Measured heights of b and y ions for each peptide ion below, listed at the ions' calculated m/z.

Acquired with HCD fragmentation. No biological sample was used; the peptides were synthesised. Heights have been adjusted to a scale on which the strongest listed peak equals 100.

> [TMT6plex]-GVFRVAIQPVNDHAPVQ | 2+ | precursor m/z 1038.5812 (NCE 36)
147.08 16 y1, 246.14 8 y2, 287.19 2 b1
343.20 21 y3, 386.26 3 b2, 414.23 8 y4
550.84 9 b8++, 599.37 6 b9++, 648.90 5 b10++
689.43 3 b4, 705.92 7 b11++, 763.44 100 b12++
831.97 44 b13++, 867.49 18 b14++, 916.01 3 b15++
965.55 3 b16++, 972.62 7 b7, 976.48 2 y9
1100.68 16 b8, 1296.80 4 b10, 1410.84 4 b11
1525.87 19 b12, 1662.93 2 b13, 1733.96 1 b14

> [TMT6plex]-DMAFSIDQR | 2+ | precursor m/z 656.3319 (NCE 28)
175.12 6 y1, 303.18 100 y2, 345.20 7 b1
476.24 3 b2, 547.27 5 b3, 618.32 1 y5
694.34 5 b4, 765.39 1 y6, 781.38 4 b5
836.43 1 y7, 894.46 2 b6, 967.47 3 y8
1009.49 28 b7, 1137.54 1 b8

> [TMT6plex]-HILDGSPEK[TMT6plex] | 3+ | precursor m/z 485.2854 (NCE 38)
184.12 3 b1++, 240.66 7 b2++, 297.20 5 b3++
301.69 66 y3++, 345.21 2 y4++, 354.72 21 b4++
367.23 100 b1, 376.28 67 y1, 383.23 14 b5++
426.74 1 b6++, 480.31 70 b2, 505.32 72 y2
593.40 14 b3, 602.37 72 y3, 689.40 3 y4
708.42 16 b4, 746.42 6 y5, 765.45 12 b5
852.48 8 b6, 861.45 6 y6

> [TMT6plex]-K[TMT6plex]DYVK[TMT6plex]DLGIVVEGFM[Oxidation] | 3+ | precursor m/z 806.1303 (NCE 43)
166.05 100 y1, 294.22 1 b1++, 313.12 24 y2
351.73 19 b2++, 370.14 4 y3, 433.26 4 b3++
482.80 2 b4++, 499.19 1 y4, 587.43 7 b1
661.43 8 b5++, 702.46 19 b2, 718.94 71 b6++
775.48 21 b7++, 803.99 99 b8++, 860.53 38 b9++
865.52 6 b3, 910.07 16 b10++, 959.60 3 b11++
964.59 5 b4, 1024.12 1 b12++, 1052.63 1 b13++

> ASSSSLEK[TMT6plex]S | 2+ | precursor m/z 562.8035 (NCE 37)
106.05 6 y1, 159.08 20 b2, 463.31 61 y2
592.35 100 y3, 705.43 58 y4, 792.47 63 y5
879.50 30 y6, 966.53 22 y7